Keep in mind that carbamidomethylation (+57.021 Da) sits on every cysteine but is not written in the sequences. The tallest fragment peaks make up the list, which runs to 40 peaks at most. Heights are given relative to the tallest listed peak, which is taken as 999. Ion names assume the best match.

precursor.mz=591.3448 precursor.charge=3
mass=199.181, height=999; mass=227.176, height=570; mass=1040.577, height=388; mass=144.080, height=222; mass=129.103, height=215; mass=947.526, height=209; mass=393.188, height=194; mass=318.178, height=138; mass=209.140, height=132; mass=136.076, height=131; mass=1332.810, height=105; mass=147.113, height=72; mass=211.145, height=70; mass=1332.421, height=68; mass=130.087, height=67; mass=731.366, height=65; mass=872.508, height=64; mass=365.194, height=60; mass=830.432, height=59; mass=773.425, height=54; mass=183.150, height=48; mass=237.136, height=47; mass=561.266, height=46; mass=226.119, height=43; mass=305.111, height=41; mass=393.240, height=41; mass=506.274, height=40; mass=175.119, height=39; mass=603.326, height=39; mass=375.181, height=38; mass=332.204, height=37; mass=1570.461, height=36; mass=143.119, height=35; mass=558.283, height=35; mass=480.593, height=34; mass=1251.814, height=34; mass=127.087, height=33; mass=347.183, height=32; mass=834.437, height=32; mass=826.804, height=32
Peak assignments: a2 199.181, b2 227.176, y10 1040.577, y1-H2O 129.103, PGTH internal 393.188, y3 318.178, y1 147.113, LP internal 211.145, y1-NH3 130.087, y7 731.366, y8 830.432, y15 2+ 773.425, LP-CO internal 183.150, y5 561.266, PGTHPI internal 603.326
Putative peptide: LILPGTHPIVAVQDGNK (prob. 0.90)
Molecular formula: C80H134N22O23; Share of listed intensity explained: 65%; Backbone bonds with an ion: 7 of 16; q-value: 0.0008; Species: Sordaria macrospora; Order taken from the database: L3-H7, P8-I9, A11-V12, Q13-D14, G15-N16

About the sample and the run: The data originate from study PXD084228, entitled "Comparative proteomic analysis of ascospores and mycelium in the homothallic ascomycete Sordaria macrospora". The sample was taken from Sordaria macrospora. Conditions of this sample: genotype: wild type; medium: SWG medium. Protease for the digest: trypsin. Data were collected with HCD fragmentation on Q Exactive HF.